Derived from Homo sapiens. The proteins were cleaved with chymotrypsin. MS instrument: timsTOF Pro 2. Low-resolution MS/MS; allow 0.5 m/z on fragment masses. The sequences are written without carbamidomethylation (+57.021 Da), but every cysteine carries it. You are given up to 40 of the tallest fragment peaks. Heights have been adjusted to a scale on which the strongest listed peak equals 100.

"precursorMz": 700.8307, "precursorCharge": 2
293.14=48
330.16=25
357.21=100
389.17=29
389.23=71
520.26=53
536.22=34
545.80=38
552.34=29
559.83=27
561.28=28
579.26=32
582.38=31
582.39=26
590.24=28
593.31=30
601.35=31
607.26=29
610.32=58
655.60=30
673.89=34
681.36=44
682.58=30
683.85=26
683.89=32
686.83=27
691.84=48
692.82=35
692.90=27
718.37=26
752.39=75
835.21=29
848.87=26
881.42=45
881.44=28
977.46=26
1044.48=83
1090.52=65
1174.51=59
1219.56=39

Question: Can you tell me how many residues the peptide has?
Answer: Its length is 11 residues.

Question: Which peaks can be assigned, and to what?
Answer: 552.34 (y4), 681.36 (y5 +E), 752.39 (y6 +A), 881.42 (y7 +E), 1044.48 (y8 +Y), 357.21 (b3 +LNE), 520.26 (b4 +Y), 977.46 (b8), 1090.52 (b9 +I), 545.80 (b9^2), 1219.56 (b10 +E), 610.32 (b10^2), 691.84 (p-18^2)

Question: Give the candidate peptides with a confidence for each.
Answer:
1. LNEYEAEKIEY | secure, 99%

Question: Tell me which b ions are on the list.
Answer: b3, b4, b8, b9 and b10.

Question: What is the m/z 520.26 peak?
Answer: The ion at m/z 520.26 is b4, corresponding to the first 4 residues (LNEY), charge 1+.